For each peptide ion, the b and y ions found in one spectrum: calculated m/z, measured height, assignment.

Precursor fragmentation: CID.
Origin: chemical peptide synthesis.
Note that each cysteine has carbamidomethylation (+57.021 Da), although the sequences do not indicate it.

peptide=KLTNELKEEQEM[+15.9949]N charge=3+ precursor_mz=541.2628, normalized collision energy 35
  mass_to_charge:745.364 | I:100 | assignment:b12^2
  mass_to_charge:671.846 | I:29 | assignment:b11^2
  mass_to_charge:607.325 | I:22 | assignment:b10^2
  mass_to_charge:699.404 | I:14 | assignment:b6
  mass_to_charge:414.253 | I:10 | assignment:b7^2
  mass_to_charge:586.320 | I:6 | assignment:b5
  mass_to_charge:409.139 | I:5 | assignment:y3
  mass_to_charge:795.283 | I:5 | assignment:y6
  mass_to_charge:280.096 | I:4 | assignment:y2
  mass_to_charge:350.205 | I:3 | assignment:b6^2
  mass_to_charge:478.774 | I:3 | assignment:b8^2
  mass_to_charge:518.734 | I:3 | assignment:y8^2
  mass_to_charge:747.343 | I:3 | assignment:y12^2

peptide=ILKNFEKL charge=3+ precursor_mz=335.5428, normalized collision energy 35
  mass_to_charge:446.269 | I:100 | assignment:y7^2
  mass_to_charge:389.239 | I:39 | assignment:y3
  mass_to_charge:437.263 | I:6 | assignment:b7^2
  mass_to_charge:227.175 | I:4 | assignment:b2
  mass_to_charge:650.351 | I:3 | assignment:y5
  mass_to_charge:268.658 | I:2 | assignment:y4^2
  mass_to_charge:469.313 | I:1 | assignment:b4

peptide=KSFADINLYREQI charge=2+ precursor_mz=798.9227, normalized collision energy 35
  mass_to_charge:733.375 | I:100 | assignment:b12^2
  mass_to_charge:1048.579 | I:95 | assignment:y8
  mass_to_charge:935.495 | I:85 | assignment:y7
  mass_to_charge:708.367 | I:56 | assignment:y5
  mass_to_charge:549.267 | I:47 | assignment:b5
  mass_to_charge:1468.743 | I:47 | assignment:y12
  mass_to_charge:545.304 | I:35 | assignment:y4
  mass_to_charge:1163.605 | I:33 | assignment:y9
  mass_to_charge:821.452 | I:29 | assignment:y6
  mass_to_charge:662.351 | I:28 | assignment:b6
  mass_to_charge:1234.643 | I:25 | assignment:y10
  mass_to_charge:1381.711 | I:25 | assignment:y11
  mass_to_charge:776.394 | I:24 | assignment:b7
  mass_to_charge:734.875 | I:20 | assignment:y12^2
  mass_to_charge:889.478 | I:20 | assignment:b8
  mass_to_charge:1052.541 | I:19 | assignment:b9
  mass_to_charge:669.346 | I:18 | assignment:b11^2
  mass_to_charge:604.825 | I:15 | assignment:b10^2
  mass_to_charge:1208.642 | I:14 | assignment:b10
  mass_to_charge:1337.685 | I:13 | assignment:b11
  mass_to_charge:617.825 | I:8 | assignment:y10^2
  mass_to_charge:434.240 | I:7 | assignment:b4
  mass_to_charge:389.203 | I:4 | assignment:y3
  mass_to_charge:691.359 | I:4 | assignment:y11^2
  mass_to_charge:468.251 | I:3 | assignment:y7^2
  mass_to_charge:260.160 | I:2 | assignment:y2
  mass_to_charge:331.679 | I:2 | assignment:b6^2
  mass_to_charge:363.203 | I:2 | assignment:b3
  mass_to_charge:582.306 | I:2 | assignment:y9^2
  mass_to_charge:388.701 | I:1 | assignment:b7^2

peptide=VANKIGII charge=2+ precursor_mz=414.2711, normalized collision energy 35
  mass_to_charge:657.429 | I:100 | assignment:y6
  mass_to_charge:171.113 | I:31 | assignment:b2
  mass_to_charge:696.440 | I:25 | assignment:b7
  mass_to_charge:728.466 | I:17 | assignment:y7
  mass_to_charge:348.724 | I:10 | assignment:b7^2
  mass_to_charge:543.386 | I:8 | assignment:y5
  mass_to_charge:132.102 | I:7 | assignment:y1
  mass_to_charge:245.186 | I:5 | assignment:y2
  mass_to_charge:526.335 | I:5 | assignment:b5
  mass_to_charge:583.356 | I:5 | assignment:b6
  mass_to_charge:285.156 | I:4 | assignment:b3
  mass_to_charge:364.737 | I:4 | assignment:y7^2
  mass_to_charge:302.207 | I:3 | assignment:y3
  mass_to_charge:329.218 | I:3 | assignment:y6^2
  mass_to_charge:272.197 | I:1 | assignment:y5^2

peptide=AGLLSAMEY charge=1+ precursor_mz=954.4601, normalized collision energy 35
  mass_to_charge:773.386 | I:100 | assignment:b8
  mass_to_charge:513.201 | I:47 | assignment:y4
  mass_to_charge:644.344 | I:42 | assignment:b7
  mass_to_charge:600.233 | I:14 | assignment:y5
  mass_to_charge:442.164 | I:9 | assignment:y3
  mass_to_charge:713.317 | I:8 | assignment:y6
  mass_to_charge:826.401 | I:4 | assignment:y7
  mass_to_charge:311.124 | I:3 | assignment:y2
  mass_to_charge:355.234 | I:3 | assignment:b4

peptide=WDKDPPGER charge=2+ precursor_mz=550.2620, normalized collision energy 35
  mass_to_charge:555.289 | I:100 | assignment:y5
  mass_to_charge:545.235 | I:83 | assignment:b4
  mass_to_charge:399.709 | I:39 | assignment:y7^2
  mass_to_charge:430.208 | I:25 | assignment:b3
  mass_to_charge:670.315 | I:21 | assignment:y6
  mass_to_charge:458.236 | I:11 | assignment:y4
  mass_to_charge:398.685 | I:10 | assignment:b7^2
  mass_to_charge:302.114 | I:8 | assignment:b2
  mass_to_charge:798.410 | I:7 | assignment:y7
  mass_to_charge:175.119 | I:6 | assignment:y1
  mass_to_charge:457.222 | I:5 | assignment:y8^2
  mass_to_charge:913.437 | I:4 | assignment:y8
  mass_to_charge:335.661 | I:3 | assignment:y6^2
  mass_to_charge:361.183 | I:3 | assignment:y3
  mass_to_charge:925.405 | I:3 | assignment:b8
  mass_to_charge:278.148 | I:2 | assignment:y5^2
  mass_to_charge:642.288 | I:2 | assignment:b5

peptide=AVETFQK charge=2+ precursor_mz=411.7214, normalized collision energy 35
  mass_to_charge:652.330 | I:100 | assignment:y5
  mass_to_charge:171.113 | I:27 | assignment:b2
  mass_to_charge:523.287 | I:15 | assignment:y4
  mass_to_charge:300.155 | I:4 | assignment:b3
  mass_to_charge:676.330 | I:4 | assignment:b6
  mass_to_charge:376.203 | I:3 | assignment:y6^2
  mass_to_charge:422.240 | I:3 | assignment:y3
  mass_to_charge:147.113 | I:2 | assignment:y1
  mass_to_charge:326.669 | I:2 | assignment:y5^2
  mass_to_charge:401.203 | I:2 | assignment:b4
  mass_to_charge:548.271 | I:1 | assignment:b5

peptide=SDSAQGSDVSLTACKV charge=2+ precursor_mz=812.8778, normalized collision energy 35
  mass_to_charge:1136.562 | I:100 | assignment:y11
  mass_to_charge:578.297 | I:81 | assignment:y5
  mass_to_charge:778.413 | I:81 | assignment:y7
  mass_to_charge:477.249 | I:41 | assignment:y4
  mass_to_charge:847.343 | I:31 | assignment:b9
  mass_to_charge:992.508 | I:28 | assignment:y9
  mass_to_charge:1047.459 | I:28 | assignment:b11
  mass_to_charge:406.212 | I:27 | assignment:y3
  mass_to_charge:1148.507 | I:26 | assignment:b12
  mass_to_charge:691.381 | I:24 | assignment:y6
  mass_to_charge:877.481 | I:22 | assignment:y8
  mass_to_charge:1079.540 | I:21 | assignment:y10
  mass_to_charge:1264.620 | I:19 | assignment:y12
  mass_to_charge:633.247 | I:18 | assignment:b7
  mass_to_charge:489.194 | I:17 | assignment:b5
  mass_to_charge:748.274 | I:17 | assignment:b8
  mass_to_charge:668.332 | I:16 | assignment:y13^2
  mass_to_charge:1379.574 | I:15 | assignment:b14
  mass_to_charge:934.375 | I:12 | assignment:b10
  mass_to_charge:1219.544 | I:12 | assignment:b13
  mass_to_charge:711.848 | I:11 | assignment:y14^2
  mass_to_charge:361.135 | I:10 | assignment:b4
  mass_to_charge:754.338 | I:7 | assignment:b15^2
  mass_to_charge:246.181 | I:5 | assignment:y2
  mass_to_charge:290.098 | I:5 | assignment:b3
  mass_to_charge:546.215 | I:4 | assignment:b6
  mass_to_charge:1335.657 | I:4 | assignment:y13
  mass_to_charge:769.362 | I:2 | assignment:y15^2
  mass_to_charge:496.758 | I:1 | assignment:y9^2

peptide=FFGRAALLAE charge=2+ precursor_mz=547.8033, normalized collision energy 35
  mass_to_charge:474.277 | I:100 | assignment:b9^2
  mass_to_charge:876.509 | I:97 | assignment:b8
  mass_to_charge:763.425 | I:80 | assignment:b7
  mass_to_charge:438.758 | I:43 | assignment:b8^2
  mass_to_charge:947.546 | I:40 | assignment:b9
  mass_to_charge:219.098 | I:35 | assignment:y2
  mass_to_charge:800.462 | I:31 | assignment:y8
  mass_to_charge:332.182 | I:20 | assignment:y3
  mass_to_charge:508.267 | I:17 | assignment:b4
  mass_to_charge:650.341 | I:17 | assignment:b6
  mass_to_charge:400.735 | I:14 | assignment:y8^2
  mass_to_charge:516.303 | I:14 | assignment:y5
  mass_to_charge:445.266 | I:13 | assignment:y4
  mass_to_charge:295.144 | I:7 | assignment:b2
  mass_to_charge:579.304 | I:6 | assignment:b5
  mass_to_charge:382.216 | I:5 | assignment:b7^2
  mass_to_charge:743.441 | I:5 | assignment:y7
  mass_to_charge:587.340 | I:3 | assignment:y6
  mass_to_charge:352.166 | I:1 | assignment:b3

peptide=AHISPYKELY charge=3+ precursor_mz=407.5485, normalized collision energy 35
  mass_to_charge:520.282 | I:100 | assignment:b9^2
  mass_to_charge:182.081 | I:27 | assignment:y1
  mass_to_charge:506.272 | I:15 | assignment:b5
  mass_to_charge:552.303 | I:9 | assignment:y4
  mass_to_charge:506.771 | I:4 | assignment:y8^2
  mass_to_charge:335.171 | I:3 | assignment:b6^2
  mass_to_charge:463.740 | I:3 | assignment:b8^2
  mass_to_charge:322.187 | I:2 | assignment:b3
  mass_to_charge:424.208 | I:2 | assignment:y3
  mass_to_charge:669.336 | I:2 | assignment:b6
  mass_to_charge:715.366 | I:2 | assignment:y5
  mass_to_charge:209.103 | I:1 | assignment:b2

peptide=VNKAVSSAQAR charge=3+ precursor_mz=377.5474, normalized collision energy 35
  mass_to_charge:300.179 | I:100 | assignment:b6^2
  mass_to_charge:359.696 | I:43 | assignment:y7^2
  mass_to_charge:516.283 | I:40 | assignment:y10^2
  mass_to_charge:310.162 | I:27 | assignment:y6^2
  mass_to_charge:459.262 | I:27 | assignment:y9^2
  mass_to_charge:445.252 | I:22 | assignment:y4
  mass_to_charge:512.319 | I:20 | assignment:b5
  mass_to_charge:532.284 | I:15 | assignment:y5
  mass_to_charge:246.156 | I:12 | assignment:y2
  mass_to_charge:266.646 | I:12 | assignment:y5^2
  mass_to_charge:175.119 | I:10 | assignment:y1
  mass_to_charge:343.695 | I:10 | assignment:b7^2
  mass_to_charge:619.316 | I:10 | assignment:y6
  mass_to_charge:256.663 | I:8 | assignment:b5^2
  mass_to_charge:342.214 | I:8 | assignment:b3
  mass_to_charge:443.243 | I:8 | assignment:b9^2
  mass_to_charge:599.351 | I:8 | assignment:b6
  mass_to_charge:187.611 | I:5 | assignment:y3^2
  mass_to_charge:223.130 | I:5 | assignment:y4^2
  mass_to_charge:214.119 | I:2 | assignment:b2
  mass_to_charge:413.251 | I:2 | assignment:b4

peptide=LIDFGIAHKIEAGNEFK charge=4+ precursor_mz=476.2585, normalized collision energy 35
  mass_to_charge:559.286 | I:100 | assignment:y15^3
  mass_to_charge:596.981 | I:28 | assignment:y16^3
  mass_to_charge:520.944 | I:8 | assignment:y14^3
  mass_to_charge:227.175 | I:5 | assignment:b2
  mass_to_charge:622.325 | I:4 | assignment:y11^2
  mass_to_charge:707.378 | I:4 | assignment:y13^2
  mass_to_charge:294.181 | I:3 | assignment:y2
  mass_to_charge:415.219 | I:2 | assignment:y11^3
  mass_to_charge:537.267 | I:2 | assignment:y4
  mass_to_charge:586.807 | I:2 | assignment:y10^2
  mass_to_charge:665.325 | I:1 | assignment:y6